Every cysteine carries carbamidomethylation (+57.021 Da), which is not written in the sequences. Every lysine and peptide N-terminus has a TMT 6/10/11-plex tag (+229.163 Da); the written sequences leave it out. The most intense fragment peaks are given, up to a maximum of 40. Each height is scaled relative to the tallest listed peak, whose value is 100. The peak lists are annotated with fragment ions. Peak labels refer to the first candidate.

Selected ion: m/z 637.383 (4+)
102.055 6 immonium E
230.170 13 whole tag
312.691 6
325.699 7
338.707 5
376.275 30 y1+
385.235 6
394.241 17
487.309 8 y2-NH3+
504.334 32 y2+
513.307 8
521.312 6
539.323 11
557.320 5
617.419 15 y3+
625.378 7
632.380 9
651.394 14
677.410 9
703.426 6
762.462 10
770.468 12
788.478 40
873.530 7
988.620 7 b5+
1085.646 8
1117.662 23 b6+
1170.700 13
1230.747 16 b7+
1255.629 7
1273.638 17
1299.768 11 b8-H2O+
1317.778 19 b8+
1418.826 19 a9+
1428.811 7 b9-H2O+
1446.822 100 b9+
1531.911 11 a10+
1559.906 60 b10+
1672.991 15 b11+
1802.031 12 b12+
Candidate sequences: {"SISNKELSELIEQLQK": "firm, 99%"}
Mods: only the fixed ones; Elemental formula: C104[13C]12H199N24[15N]3O35; Calculated mass: 2545.4936 Da; Cleavages seen: 11 of 15; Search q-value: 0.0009; Source protein: Periplakin (PPL, O60437); Protein positions: 21-36; Taxon: Homo sapiens; Order not fixed by the main ion series: S1-K5

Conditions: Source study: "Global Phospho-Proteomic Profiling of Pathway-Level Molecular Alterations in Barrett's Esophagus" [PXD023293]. The sample was sourced from Homo sapiens. Conditions of this sample: material: esophageal biopsy; multiplexed: Barrett's esophagus, paired adjacent normal and non-Barrett's control biopsies. Digested with trypsin. Instrument = Q Exactive HF-X. Where isotope peaks gave a fragment's charge, it was converted to its singly charged m/z.